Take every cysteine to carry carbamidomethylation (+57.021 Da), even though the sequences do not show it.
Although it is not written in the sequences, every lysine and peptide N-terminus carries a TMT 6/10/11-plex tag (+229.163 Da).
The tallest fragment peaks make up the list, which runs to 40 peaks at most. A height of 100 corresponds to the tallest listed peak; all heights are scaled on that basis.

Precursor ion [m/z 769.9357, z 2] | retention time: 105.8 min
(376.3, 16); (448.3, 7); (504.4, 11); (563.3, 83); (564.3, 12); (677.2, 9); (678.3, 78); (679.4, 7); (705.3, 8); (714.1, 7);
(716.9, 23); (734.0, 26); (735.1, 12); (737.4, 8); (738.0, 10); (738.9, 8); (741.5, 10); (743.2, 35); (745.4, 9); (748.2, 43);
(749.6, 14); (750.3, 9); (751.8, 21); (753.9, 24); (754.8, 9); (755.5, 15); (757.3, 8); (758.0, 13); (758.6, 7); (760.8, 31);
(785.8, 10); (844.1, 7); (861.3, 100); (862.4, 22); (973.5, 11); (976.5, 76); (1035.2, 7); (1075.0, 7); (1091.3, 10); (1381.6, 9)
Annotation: 376.3 y1 | 448.3 b2 | 504.4 y2 | 563.3 b3 | 564.3 b3 iso1 | 678.3 b4 | 679.4 b4 iso1 | 757.3 b5-H2O | 760.8 parent-H2O++ | 861.3 y5 | 862.4 y5 iso1 | 976.5 y6
Call: AFN[Deamidated]DPFIQK 98%
Theoretical neutral mass: 1537.8546 Da
Explained intensity: 54%
Backbone bonds with an ion: 5 of 8
Species: Homo sapiens
Order not shown by the fragments: A1-F2, P5-I7

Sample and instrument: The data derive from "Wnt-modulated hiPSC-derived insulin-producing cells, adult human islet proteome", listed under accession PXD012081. This sample is of Homo sapiens origin. Sample details: run type: fraction series; material: hiPSC-derived pancreatic endocrine cells and adult pancreatic islets (mixed in TMT pool); extract: basic pH reversed-phase peptide fraction. The proteins had been digested by trypsin. Precursors were fragmented using CID; instrument: Orbitrap Fusion. MS2 resolution: low (0.5 m/z tolerance).